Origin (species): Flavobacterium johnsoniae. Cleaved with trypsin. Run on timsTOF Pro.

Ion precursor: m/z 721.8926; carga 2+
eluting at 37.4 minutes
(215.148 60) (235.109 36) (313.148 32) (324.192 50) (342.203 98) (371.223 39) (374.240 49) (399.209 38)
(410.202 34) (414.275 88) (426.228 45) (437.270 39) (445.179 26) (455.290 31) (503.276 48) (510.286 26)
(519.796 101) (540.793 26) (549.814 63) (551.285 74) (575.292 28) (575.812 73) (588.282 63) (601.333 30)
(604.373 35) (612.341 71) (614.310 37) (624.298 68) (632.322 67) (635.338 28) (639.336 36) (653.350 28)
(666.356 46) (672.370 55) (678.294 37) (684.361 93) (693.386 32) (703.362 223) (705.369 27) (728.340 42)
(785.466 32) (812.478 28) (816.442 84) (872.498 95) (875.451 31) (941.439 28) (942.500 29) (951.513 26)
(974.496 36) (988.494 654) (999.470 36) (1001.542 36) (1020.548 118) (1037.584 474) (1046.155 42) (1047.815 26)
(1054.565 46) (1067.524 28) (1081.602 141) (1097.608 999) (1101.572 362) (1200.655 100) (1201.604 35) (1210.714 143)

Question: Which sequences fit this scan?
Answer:
- ELVLN[Deamidated]GIAEENIK (confidence 98%)

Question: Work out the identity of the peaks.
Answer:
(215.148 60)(?) (235.109 36)(?) (313.148 32)(?) (324.192 50)(b3-H2O) (342.203 98)(b3) (371.223 39)(?) (374.240 49)(y3) (399.209 38)(?)
(410.202 34)(?) (414.275 88)(?) (426.228 45)(?) (437.270 39)(b4-H2O) (445.179 26)(?) (455.290 31)(b4) (503.276 48)(y4) (510.286 26)(?)
(519.796 101)(?) (540.793 26)(?) (549.814 63)(?) (551.285 74)(y10 2+) (575.292 28)(?) (575.812 73)(?) (588.282 63)(?) (601.333 30)(?)
(604.373 35)(?) (612.341 71)(?) (614.310 37)(y5-H2O) (624.298 68)(?) (632.322 67)(y5) (635.338 28)(?) (639.336 36)(?) (653.350 28)(?)
(666.356 46)(?) (672.370 55)(?) (678.294 37)(?) (684.361 93)(?) (693.386 32)(?) (703.362 223)(y6) (705.369 27)(?) (728.340 42)(?)
(785.466 32)(?) (812.478 28)(?) (816.442 84)(y7) (872.498 95)(?) (875.451 31)(?) (941.439 28)(?) (942.500 29)(?) (951.513 26)(?)
(974.496 36)(?) (988.494 654)(y9) (999.470 36)(?) (1001.542 36)(?) (1020.548 118)(?) (1037.584 474)(?) (1046.155 42)(?) (1047.815 26)(?)
(1054.565 46)(?) (1067.524 28)(?) (1081.602 141)(?) (1097.608 999)(?) (1101.572 362)(y10) (1200.655 100)(y11) (1201.604 35)(?) (1210.714 143)(?)

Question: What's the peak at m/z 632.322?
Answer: m/z 632.322 is y5: the last 5 residues (EENIK), charge 1+.

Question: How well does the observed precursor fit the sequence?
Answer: The calculated m/z is 721.8905, so the error is +2.9 ppm.

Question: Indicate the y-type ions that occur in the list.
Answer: y3, y4, y5, y6, y7, y9, y10 and y11.